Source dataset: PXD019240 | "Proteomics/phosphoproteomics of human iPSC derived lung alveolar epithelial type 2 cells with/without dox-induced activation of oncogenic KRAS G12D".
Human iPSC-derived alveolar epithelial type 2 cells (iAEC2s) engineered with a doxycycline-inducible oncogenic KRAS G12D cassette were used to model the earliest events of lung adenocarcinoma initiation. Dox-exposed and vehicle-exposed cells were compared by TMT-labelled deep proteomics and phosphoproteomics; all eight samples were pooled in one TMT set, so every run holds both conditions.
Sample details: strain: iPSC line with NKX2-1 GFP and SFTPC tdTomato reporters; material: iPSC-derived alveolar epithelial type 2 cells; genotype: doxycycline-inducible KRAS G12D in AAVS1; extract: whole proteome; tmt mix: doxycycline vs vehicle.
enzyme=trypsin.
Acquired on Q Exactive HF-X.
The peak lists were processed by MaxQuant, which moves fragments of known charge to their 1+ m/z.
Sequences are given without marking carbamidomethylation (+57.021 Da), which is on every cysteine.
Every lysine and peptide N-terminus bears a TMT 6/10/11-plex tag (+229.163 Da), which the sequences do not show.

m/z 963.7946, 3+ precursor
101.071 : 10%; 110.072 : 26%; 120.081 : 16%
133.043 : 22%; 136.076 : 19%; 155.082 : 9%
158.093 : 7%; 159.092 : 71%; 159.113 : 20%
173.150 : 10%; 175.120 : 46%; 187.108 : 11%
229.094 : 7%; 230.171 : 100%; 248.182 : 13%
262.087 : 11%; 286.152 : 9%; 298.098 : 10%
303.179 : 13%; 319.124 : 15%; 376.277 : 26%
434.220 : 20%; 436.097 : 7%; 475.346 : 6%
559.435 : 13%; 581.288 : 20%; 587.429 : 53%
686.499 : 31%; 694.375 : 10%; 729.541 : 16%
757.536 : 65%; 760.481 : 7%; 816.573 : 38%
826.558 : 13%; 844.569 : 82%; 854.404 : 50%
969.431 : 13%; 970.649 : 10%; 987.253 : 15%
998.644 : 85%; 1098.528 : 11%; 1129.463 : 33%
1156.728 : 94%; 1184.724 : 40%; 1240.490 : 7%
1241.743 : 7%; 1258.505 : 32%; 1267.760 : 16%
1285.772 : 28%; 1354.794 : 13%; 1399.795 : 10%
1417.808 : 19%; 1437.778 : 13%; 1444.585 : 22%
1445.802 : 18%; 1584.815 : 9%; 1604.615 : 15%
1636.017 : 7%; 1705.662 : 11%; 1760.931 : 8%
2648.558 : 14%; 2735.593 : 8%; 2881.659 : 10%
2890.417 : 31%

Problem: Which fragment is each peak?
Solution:
230.171 → intact tag
1156.728 → a7
998.644 → b6
844.569 → b4
159.092 → immonium W
757.536 → b3
587.429 → b1
854.404 → y6
175.120 → y1
1184.724 → b7
816.573 → a4
1129.463 → y8
1258.505 → y9
686.499 → b2
1285.772 → b8
1444.585 → y10
133.043 → immonium C(cam)
434.220 → y3
581.288 → y4
1417.808 → a9
1445.802 → b9
1267.760 → b8-H2O
729.541 → a3
120.081 → immonium F
1604.615 → y11
826.558 → b4-H2O
303.179 → y2
969.431 → y7
559.435 → a1
1705.662 → y12
262.087 → int TC
101.071 → immonium Q
694.375 → y5
970.649 → a6
286.152 → y2-NH3
155.082 → int PG
1760.931 → b11
436.097 → int CDC
158.093 → y1-NH3
1240.490 → y9-H2O

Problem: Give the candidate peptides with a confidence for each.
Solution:
#1 KVASPGWTCWECDCLFMQR, confident

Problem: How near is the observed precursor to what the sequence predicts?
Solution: Expected m/z 963.7951; deviation -0.6 ppm.

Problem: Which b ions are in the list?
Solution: b1, b2, b3, b4, b6, b7, b8, b9 and b11.

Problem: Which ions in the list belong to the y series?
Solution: y1, y2, y3, y4, y5, y6, y7, y8, y9, y10, y11 and y12.

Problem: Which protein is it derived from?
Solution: Zinc finger protein 532 (ZNF532, Q9HCE3), residues 1019 to 1037.